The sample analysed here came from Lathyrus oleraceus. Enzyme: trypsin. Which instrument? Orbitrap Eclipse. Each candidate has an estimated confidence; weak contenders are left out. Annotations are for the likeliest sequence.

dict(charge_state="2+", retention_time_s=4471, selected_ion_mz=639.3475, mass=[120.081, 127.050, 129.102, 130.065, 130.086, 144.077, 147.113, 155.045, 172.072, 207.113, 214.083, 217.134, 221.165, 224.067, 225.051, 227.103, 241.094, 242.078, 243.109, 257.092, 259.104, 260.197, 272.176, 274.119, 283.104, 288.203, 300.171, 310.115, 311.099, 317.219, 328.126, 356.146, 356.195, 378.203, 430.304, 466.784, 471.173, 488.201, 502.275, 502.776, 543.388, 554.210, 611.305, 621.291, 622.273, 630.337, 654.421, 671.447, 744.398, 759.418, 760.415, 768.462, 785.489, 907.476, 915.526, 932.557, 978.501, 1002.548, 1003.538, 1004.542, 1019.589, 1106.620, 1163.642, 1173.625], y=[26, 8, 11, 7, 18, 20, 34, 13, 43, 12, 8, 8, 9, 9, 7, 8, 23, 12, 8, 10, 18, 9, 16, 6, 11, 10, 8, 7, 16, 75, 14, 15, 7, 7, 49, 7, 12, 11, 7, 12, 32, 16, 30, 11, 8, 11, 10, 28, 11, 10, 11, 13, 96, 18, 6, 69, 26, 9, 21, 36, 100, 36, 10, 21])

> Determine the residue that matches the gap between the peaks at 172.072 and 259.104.
Measured gap 87.032 versus residue mass 87.032: a match to serine (S).

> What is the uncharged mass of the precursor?
Mass (neutral) 1276.680 Da, computed as (m/z − 1.00728) × 2.

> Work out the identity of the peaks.
y1 at 147.113, y2 at 260.197, y3 at 317.219, y4 at 430.304, y5 at 543.388, y6 at 671.447, y7 at 785.489, y8 at 932.557, y8(2+) at 466.784, y9 at 1019.589, y10 at 1106.620, y11 at 1163.642, b2 at 172.072, b3 at 259.104, y1-H2O at 129.102, y1-NH3 at 130.086, y6-NH3 at 654.421, y7-NH3 at 768.462, y8-NH3 at 915.526, b2-NH3 at 155.045, b3-H2O at 241.094, b3-NH3 at 242.078, b4-H2O at 328.126, a2 at 144.077, parent-H2O(2+) at 630.337, int NQ at 243.109, int NQL at 356.195, F immonium at 120.081

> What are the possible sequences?
1. NGSSFNQLLGIK	0.99